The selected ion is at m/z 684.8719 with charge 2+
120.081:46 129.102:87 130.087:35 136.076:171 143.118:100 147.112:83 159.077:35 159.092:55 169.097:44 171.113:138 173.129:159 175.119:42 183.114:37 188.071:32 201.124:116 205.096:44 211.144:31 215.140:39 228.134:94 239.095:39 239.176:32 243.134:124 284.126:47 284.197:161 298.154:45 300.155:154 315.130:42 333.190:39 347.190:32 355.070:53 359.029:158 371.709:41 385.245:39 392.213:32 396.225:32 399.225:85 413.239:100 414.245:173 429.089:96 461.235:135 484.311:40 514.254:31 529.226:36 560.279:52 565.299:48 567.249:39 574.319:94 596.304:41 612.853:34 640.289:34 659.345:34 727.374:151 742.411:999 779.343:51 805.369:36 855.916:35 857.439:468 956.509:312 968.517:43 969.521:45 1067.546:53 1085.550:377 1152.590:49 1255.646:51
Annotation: 147.112 -> y1, 347.190 -> y3, 461.235 -> y4, 574.319 -> y5, 742.411 -> y7, 371.709 -> y7(2+), 857.439 -> y8, 956.509 -> y9, 1085.550 -> y10, 1255.646 -> y12, 171.113 -> b2, 284.197 -> b3, 413.239 -> b4, 129.102 -> y1-H2O, 130.087 -> y1-NH3, 201.124 -> y2-NH3, 1067.546 -> y10-H2O, 143.118 -> a2, 385.245 -> a4, 169.097 -> int. PA, 215.140 -> int. IE-CO, 228.134 -> int. LN, 243.134 -> int. IE, 284.126 -> int. DPA, 300.155 -> int. GIE, 315.130 -> int. NEA, 396.225 -> int. PALN, 399.225 -> int. GIEV, 596.304 -> int. PALNEA
Interpretation: LGIEVDPALNEAK, almost certain, 99%
PTMs: none; Backbone bonds with an ion: 10 of 12

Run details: Digestion: trypsin. The measurements used Q Exactive as the mass spectrometer and HCD for fragmentation.